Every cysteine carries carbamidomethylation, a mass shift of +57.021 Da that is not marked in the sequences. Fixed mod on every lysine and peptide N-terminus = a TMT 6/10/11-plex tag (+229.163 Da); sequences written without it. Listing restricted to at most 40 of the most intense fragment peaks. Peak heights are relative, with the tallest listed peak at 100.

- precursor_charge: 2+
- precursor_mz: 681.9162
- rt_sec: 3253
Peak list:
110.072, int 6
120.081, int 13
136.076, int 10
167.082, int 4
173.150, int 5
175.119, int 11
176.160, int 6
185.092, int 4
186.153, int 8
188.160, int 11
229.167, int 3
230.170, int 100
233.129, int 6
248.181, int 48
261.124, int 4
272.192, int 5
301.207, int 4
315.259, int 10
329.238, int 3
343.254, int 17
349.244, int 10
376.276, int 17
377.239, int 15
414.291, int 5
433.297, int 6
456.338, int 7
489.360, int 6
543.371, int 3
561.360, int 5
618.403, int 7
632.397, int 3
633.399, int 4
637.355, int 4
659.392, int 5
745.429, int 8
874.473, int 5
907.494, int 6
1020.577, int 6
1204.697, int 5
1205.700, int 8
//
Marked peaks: [(230.170, "whole tag"), (315.259, "a1"), (343.254, "b1"), (376.276, "y1"), (456.338, "b2"), (489.360, "y2"), (543.371, "b3"), (618.403, "y3"), (745.429, "b5"), (874.473, "b6"), (907.494, "y6"), (1020.577, "y7")]
Suggested sequence: LLSSDELK
Est. probability: 99%
PTMs: only the fixed ones
Monoisotopic mass: 1361.8172 Da
Precursor error: +0.5 ppm
Matched intensity: 47%
Backbone bonds with an ion: 6 of 7
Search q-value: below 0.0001
Protein: Large ribosomal subunit protein uL10 (rplJ, Q31QK5)
Position in protein: 118-125
Residues whose order the peaks leave open: S4-D5

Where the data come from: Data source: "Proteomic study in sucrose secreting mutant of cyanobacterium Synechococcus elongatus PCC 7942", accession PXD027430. Source organism: Synechococcus elongatus PCC 7942 = FACHB-805. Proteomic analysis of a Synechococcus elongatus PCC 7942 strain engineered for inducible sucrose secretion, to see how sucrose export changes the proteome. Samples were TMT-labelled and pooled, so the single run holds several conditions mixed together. Recorded for this sample: strain: PCC 7942. Protease used: trypsin. The spectra were recorded on Q Exactive HF.